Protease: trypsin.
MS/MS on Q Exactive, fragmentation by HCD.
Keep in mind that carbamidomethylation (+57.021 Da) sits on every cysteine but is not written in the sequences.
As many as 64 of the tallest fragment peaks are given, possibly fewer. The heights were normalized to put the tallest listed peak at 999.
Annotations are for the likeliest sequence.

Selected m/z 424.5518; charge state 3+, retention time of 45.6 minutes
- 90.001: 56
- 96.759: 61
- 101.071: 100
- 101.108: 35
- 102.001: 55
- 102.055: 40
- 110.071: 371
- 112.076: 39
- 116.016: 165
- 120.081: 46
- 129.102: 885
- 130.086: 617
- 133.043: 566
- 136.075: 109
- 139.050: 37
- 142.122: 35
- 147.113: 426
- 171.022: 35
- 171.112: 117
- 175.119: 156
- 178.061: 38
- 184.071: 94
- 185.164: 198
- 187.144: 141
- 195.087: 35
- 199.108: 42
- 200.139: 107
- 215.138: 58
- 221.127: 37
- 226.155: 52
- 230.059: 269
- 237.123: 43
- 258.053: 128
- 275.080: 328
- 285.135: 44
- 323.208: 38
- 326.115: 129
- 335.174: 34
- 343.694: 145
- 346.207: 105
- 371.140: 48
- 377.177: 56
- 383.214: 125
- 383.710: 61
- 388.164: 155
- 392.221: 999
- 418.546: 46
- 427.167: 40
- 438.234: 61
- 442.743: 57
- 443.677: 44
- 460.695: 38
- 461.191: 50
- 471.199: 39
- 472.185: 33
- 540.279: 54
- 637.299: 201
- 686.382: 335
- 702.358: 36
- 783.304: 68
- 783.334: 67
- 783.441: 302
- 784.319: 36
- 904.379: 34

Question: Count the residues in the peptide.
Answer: Number of residues: 11.

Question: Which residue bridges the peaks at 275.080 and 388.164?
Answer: The residue mass of leucine or isoleucine (L/I) is 113.084, which matches the gap of 113.084.

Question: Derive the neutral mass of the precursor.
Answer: 1270.634 Da [(m/z − 1.00728) × 3].

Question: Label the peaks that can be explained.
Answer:
  101.071 imm Q
  101.108 imm K
  129.102 y1-18
  130.086 y1-17
  133.043 a1
  147.113 y1
  171.112 int TP-28
  187.144 int LT-28
  199.108 int TP
  215.138 int LT
  226.155 int PK
  258.053 b2-17
  275.080 b2
  323.208 int PPK
  343.694 y6^2+
  346.207 y3
  371.140 b3-17
  383.214 y7-18^2+
  383.710 y7-17^2+
  388.164 b3
  392.221 y7^2+
  418.546 parent-18^3+
  438.234 int PPKD
  442.743 y8^2+
  471.199 b4-18
  472.185 b4-17
  540.279 int PKDAQ
  686.382 y6
  783.441 y7

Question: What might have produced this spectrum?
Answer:
- CNLTPPKDAQK [0.99]

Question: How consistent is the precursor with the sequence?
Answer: By calculation the m/z is 424.5519, which means an error of -0.3 ppm.

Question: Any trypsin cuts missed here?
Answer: 1; cleavage was missed after K7.

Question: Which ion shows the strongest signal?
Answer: The annotation at m/z 392.221 is y7^2+, which stands for the last 7 residues (PPKDAQK), charge 2+.

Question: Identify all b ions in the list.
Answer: b2 and b3.